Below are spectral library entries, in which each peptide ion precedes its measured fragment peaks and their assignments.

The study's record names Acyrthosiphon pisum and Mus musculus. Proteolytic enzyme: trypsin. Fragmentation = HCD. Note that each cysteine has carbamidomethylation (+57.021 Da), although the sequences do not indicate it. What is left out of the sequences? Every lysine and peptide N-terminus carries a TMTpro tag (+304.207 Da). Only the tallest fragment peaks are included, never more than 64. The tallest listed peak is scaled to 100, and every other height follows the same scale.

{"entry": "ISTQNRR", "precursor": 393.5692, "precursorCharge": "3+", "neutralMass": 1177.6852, "mz_values": [744.375,512.291,511.790,175.119,511.288,418.299,657.343,761.402,112.087,556.295,503.780,505.331,428.237,195.656,701.369,305.215,509.283,151.096,510.787,857.459,719.380,539.269,150.099,487.320,503.278,867.474,605.300,120.069,161.141,390.304,502.775,475.269,587.290,148.092,235.189,726.364,866.469,236.185,727.348,149.089,381.205,233.182,322.241,865.466,116.071,606.378,118.062,144.079,525.787,176.087,743.392,387.566,588.367,180.094,411.210,502.276,700.342,158.093,179.097,437.747,157.108,525.286,674.369,708.353], "intensity_values": [100,72,49,48,32,30,21,20,19,19,19,18,18,17,16,15,15,15,15,15,15,14,13,12,12,12,11,11,11,11,10,10,10,8,8,8,8,8,8,7,7,6,5,5,5,5,5,5,5,5,5,5,5,4,4,4,4,4,4,4,4,4,4,4], "ion": ["y6-NH3","","","y1","","b1","y5-NH3","y6","immonium R-NH3","y4-NH3","","b2","y3-NH3","","","whole tag","","","","","","","","b2-H2O","","","","","","a1","","","","","","","","","","","y6(2+)","","","","","b3","","","","","y6-H2O","precursor-H2O(3+)","b3-H2O","","","","","y1-NH3","","","y1-H2O","","y5",""]}
Chance of being right: 0.98

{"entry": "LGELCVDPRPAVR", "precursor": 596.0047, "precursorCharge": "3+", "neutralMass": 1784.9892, "mz_values": [348.219,695.431,442.277,1091.573,175.119,678.404,604.363,254.161,539.330,717.446,418.299,339.706,521.320,493.325,936.455,816.444,815.942,877.478,935.452,635.398,422.251,653.409,185.103,230.170,110.071,815.443,113.071,305.215,237.135,475.320,158.092,115.087,112.087,934.450,390.304,425.251,120.081,194.129,849.484,793.433,375.134,116.071,976.547,195.113,576.368,553.280,299.693,786.468,581.352,814.940,169.097], "intensity_values": [100,19,17,15,13,13,9,7,6,5,5,5,5,5,5,4,4,3,3,3,3,3,2,2,2,2,2,2,2,2,2,2,2,1,1,1,1,1,1,1,1,1,1,1,1,1,1,1,1,1,1], "ion": ["y6(2+)","y6","y4","b7","y1","y6-NH3","b3","internal PR","","b4","b1","y6-NH3(2+)","internal PRPAV","","","","","b5","","","internal PRPA","","","","","","","whole tag","","b2","y1-NH3","","immonium R-NH3","","a1","y4-NH3","","","a5","y7-NH3","internal CVD","","b6","","a3","","y5(2+)","","y5-NH3","","internal PA"]}
Chance of being right: 0.99